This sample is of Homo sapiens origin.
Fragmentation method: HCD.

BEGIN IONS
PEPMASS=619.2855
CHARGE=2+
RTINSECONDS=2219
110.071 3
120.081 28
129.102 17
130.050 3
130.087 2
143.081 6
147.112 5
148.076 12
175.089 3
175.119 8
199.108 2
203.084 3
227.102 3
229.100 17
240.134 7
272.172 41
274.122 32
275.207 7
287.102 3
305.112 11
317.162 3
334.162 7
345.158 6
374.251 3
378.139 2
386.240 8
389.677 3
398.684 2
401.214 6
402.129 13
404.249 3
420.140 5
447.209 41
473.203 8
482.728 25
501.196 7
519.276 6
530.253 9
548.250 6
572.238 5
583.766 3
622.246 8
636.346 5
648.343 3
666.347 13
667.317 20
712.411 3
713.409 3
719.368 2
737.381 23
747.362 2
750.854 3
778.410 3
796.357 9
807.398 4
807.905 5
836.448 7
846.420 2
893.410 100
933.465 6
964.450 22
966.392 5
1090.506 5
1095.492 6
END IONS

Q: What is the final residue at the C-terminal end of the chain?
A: Residue: arginine (R).

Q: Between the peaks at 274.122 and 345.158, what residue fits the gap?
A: The peaks are 71.036 apart, matching alanine (A) with residue mass 71.037.

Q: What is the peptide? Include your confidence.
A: AAMAPEHEEPR
Conf.: 0.99
Alternative assignments: -

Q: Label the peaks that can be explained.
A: 175.119: y1 | 272.172: y2 | 401.214: y3 | 530.253: y4 | 667.317: y5 | 334.162: y5^2 | 796.357: y6 | 398.684: y6^2 | 893.410: y7 | 447.209: y7^2 | 964.450: y8 | 482.728: y8^2 | 1095.492: y9 | 548.250: y9^2 | 583.766: y10^2 | 143.081: b2 | 274.122: b3 | 345.158: b4 | 966.392: b9 | 389.677: y6-18^2 | 317.162: a4 | 175.089: int(AM-28) | 199.108: int(PE-28) | 203.084: int(AM) | 227.102: int(PE) | 622.246: int(PEHEE) | 110.071: imm. H

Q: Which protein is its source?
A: Glucoside xylosyltransferase 1 (GXYLT1, Q4G148), residues 242 to 252.